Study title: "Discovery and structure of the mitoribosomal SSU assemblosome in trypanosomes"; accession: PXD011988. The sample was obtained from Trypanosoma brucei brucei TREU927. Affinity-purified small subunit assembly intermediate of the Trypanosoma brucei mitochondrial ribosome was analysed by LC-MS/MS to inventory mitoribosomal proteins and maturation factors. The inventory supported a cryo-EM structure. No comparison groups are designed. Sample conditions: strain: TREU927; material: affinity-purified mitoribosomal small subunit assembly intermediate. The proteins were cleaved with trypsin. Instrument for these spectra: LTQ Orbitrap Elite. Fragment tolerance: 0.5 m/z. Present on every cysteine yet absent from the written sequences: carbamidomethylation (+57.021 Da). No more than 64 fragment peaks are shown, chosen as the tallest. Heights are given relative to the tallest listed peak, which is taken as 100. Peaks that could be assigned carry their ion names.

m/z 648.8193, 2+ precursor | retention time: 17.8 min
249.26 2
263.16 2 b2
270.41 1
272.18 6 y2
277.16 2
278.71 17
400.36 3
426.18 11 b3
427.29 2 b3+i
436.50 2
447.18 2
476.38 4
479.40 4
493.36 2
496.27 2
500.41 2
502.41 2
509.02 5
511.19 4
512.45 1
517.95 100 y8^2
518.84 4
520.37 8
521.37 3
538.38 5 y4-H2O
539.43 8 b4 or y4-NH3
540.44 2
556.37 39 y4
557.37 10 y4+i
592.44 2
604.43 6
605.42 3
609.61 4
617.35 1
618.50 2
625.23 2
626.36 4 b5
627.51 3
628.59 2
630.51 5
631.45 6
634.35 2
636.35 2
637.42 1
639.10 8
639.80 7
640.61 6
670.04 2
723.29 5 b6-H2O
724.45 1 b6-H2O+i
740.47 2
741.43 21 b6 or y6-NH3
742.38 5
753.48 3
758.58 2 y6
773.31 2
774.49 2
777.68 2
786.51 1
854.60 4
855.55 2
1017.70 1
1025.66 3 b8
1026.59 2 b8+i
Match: FDYLSDQRPR
Match probability: 0.99
Chemical formula: C57H85N17O18 | Calculated monoisotopic mass: 1295.6258 Da | Mass error: -1.4 ppm | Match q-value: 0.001 | Protein: Flagellar attachment zone protein 1 conserved domain-containing protein (TB927.1.4310, Q4GYE7) | Residues: 885-894 | Precursor neutral mass: 1295.624 Da | Order not shown by the fragments: F1-D2, Q7-R8, P9-R10